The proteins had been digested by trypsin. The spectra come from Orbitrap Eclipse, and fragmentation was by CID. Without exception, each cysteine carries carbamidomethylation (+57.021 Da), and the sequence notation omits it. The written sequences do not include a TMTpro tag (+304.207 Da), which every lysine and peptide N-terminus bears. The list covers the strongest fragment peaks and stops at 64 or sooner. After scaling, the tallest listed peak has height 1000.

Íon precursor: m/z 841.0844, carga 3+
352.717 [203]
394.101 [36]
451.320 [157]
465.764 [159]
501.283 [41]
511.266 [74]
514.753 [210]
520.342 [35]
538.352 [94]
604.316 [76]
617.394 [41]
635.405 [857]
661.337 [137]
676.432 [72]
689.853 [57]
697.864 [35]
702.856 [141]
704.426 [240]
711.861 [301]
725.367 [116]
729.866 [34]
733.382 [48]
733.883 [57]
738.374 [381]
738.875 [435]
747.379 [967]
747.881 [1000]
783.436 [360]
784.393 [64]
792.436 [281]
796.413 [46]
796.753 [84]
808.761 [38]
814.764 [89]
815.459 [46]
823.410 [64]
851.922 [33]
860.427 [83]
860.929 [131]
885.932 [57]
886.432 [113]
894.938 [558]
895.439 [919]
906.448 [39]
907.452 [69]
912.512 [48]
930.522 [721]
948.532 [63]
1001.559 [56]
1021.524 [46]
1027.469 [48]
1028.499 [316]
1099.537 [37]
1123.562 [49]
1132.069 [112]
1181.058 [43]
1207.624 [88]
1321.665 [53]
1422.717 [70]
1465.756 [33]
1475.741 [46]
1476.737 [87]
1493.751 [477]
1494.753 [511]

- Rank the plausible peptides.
  SREQSESVNTAPES[Phospho]PSK
Confidence: firm

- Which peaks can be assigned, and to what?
  352.717 y4-H3PO4²⁺, 394.101 internal-PES[Phospho], 451.320 y1, 465.764 y6-H3PO4²⁺, 501.283 y7-H3PO4²⁺, 511.266 b6²⁺, 514.753 y6²⁺, 520.342 y2-H2O, 538.352 y2, 604.316 b8²⁺, 617.394 y3-H2O, 635.405 y3, 661.337 b9²⁺, 702.856 b10-H2O²⁺, 704.426 y4-H3PO4, 711.861 b10²⁺, 738.374 b11-H2O²⁺, 738.875 b11-H2O²⁺ 13C, 747.379 b11²⁺, 747.881 b11²⁺ 13C, 784.393 y4-H2O, 851.922 b13-NH3²⁺, 860.427 b13²⁺, 860.929 b13²⁺ 13C, 894.938 b14-H3PO4²⁺, 895.439 b14-H3PO4²⁺ 13C, 930.522 y6-H3PO4, 1001.559 y7-H3PO4, 1021.524 b6, 1028.499 y6, 1099.537 y7, 1207.624 b8, 1321.665 b9, 1422.717 b10, 1465.756 a11, 1475.741 b11-H2O, 1476.737 b11-NH3, 1493.751 b11, 1494.753 b11 13C

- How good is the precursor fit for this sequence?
  The theoretical m/z is 841.0858, which gives an error of -1.6 ppm.

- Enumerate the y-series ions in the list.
  y1, y2, y3, y6 and y7.

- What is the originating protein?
  BRCA1-associated protein (Brap, Q99MP8), residues 103 to 119.